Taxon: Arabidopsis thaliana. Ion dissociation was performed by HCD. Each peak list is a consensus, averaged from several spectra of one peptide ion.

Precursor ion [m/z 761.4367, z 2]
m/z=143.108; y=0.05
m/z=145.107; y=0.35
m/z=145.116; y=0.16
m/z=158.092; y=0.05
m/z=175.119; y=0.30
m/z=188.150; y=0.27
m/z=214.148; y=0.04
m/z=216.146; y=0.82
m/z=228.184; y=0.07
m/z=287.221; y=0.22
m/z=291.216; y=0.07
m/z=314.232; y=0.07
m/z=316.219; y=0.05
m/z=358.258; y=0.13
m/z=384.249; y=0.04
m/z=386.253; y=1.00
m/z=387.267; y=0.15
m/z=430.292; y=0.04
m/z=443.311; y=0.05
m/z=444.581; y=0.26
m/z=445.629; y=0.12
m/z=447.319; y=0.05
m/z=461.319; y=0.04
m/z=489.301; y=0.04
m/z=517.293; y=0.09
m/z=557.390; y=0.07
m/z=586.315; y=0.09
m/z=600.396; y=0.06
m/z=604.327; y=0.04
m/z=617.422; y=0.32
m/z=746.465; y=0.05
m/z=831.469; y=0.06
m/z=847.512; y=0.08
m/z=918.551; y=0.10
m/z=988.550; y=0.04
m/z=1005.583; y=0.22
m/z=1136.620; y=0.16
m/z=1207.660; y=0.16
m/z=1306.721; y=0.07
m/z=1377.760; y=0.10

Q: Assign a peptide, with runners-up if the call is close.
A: [iTRAQ4plex]-AVAMSATEGLK[iTRAQ4plex]R
How sure: secure, 99%

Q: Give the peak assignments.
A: 145.107 (intact tag), 158.092 (y1-17), 175.119 (y1), 188.150 (a1), 216.146 (b1), 287.221 (a2), 358.258 (a3), 386.253 (b3), 430.292 (y2-17), 443.311 (int GLK[iTRAQ4plex]), 447.319 (y2), 489.301 (a4), 517.293 (b4), 586.315 (b5-18), 600.396 (y4-17), 604.327 (b5), 617.422 (y4), 746.465 (y5), 847.512 (y6), 918.551 (y7), 988.550 (y8-17), 1005.583 (y8), 1136.620 (y9), 1207.660 (y10), 1306.721 (y11)